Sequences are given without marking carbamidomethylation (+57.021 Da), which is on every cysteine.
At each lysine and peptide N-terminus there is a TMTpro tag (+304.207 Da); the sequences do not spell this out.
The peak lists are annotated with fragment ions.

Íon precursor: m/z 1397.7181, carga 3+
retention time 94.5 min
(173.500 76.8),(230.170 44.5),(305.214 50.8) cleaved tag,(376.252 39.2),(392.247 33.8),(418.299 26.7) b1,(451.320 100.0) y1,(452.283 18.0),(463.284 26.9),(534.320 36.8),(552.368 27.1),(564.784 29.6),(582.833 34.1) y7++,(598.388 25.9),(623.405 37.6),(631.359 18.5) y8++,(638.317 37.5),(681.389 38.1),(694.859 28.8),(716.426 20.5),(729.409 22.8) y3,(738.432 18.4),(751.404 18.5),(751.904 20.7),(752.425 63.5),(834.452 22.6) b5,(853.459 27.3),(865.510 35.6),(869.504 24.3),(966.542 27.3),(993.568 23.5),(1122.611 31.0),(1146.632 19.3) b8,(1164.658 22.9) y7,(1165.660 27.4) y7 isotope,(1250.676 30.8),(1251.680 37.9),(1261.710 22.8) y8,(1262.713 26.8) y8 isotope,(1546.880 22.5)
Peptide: ISVDDALQHPYINVWYDPAEVEAPPPQIYDK (0.60)
Precursor neutral mass: 4190.132 Da
Probably mixed in: ASAFALQEQPVVNAVIDDATK [z=2] - b2 = 463.284, b3 = 534.320, y2 = 552.368, y3 = 623.405, b4 = 681.389, y4 = 738.432, b5 = 752.425, y5 = 853.459, b6 = 865.510, y6 = 966.542, b7 = 993.568, b8 = 1122.611, b9 = 1250.676

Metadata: The biological source of the sample is Rattus norvegicus. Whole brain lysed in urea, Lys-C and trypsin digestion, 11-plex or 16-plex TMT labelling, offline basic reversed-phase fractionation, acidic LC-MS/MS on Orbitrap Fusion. The enzyme used for digestion was trypsin. The spectra come from Orbitrap Fusion, and fragmentation was by HCD.